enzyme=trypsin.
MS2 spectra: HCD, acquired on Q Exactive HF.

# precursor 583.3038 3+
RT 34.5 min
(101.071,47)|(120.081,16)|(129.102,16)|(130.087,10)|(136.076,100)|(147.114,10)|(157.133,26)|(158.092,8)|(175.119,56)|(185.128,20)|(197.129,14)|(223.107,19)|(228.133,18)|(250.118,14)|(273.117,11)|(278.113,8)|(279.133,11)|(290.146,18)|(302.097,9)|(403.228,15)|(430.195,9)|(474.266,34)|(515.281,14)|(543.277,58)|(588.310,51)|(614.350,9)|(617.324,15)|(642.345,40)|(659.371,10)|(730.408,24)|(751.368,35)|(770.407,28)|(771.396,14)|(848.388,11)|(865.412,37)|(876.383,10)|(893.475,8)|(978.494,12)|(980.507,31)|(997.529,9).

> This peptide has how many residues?
15 amino acid residues.

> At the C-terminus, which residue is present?
It is arginine (R).

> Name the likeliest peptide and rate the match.
KGDEIVQLNYNAIDR - firm, 99%

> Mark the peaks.
101.071 (imm(Q)), 136.076 (imm(Y)), 157.133 (internal AI-CO), 158.092 (y_1-NH3), 175.119 (y_1), 185.128 (internal AI), 228.133 (internal VQ), 250.118 (internal NY-CO), 273.117 (y_2-NH3), 278.113 (internal NY), 290.146 (y_2), 302.097 (internal GDE), 403.228 (y_3), 430.195 (b_4), 474.266 (y_4), 515.281 (a_5), 543.277 (b_5), 588.310 (y_5), 614.350 (a_6), 642.345 (b_6), 751.368 (y_6), 770.407 (b_7), 848.388 (y_7-NH3), 865.412 (y_7), 978.494 (y_8), 980.507 (b_9-NH3), 997.529 (b_9)

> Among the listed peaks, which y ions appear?
y1, y2, y3, y4, y5, y6, y7 and y8.

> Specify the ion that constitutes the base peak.
m/z 136.076 corresponds to imm(Y), i.e. the immonium ion of tyrosine.

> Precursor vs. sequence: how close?
theoretical_mz=583.3040; error=-0.3 ppm.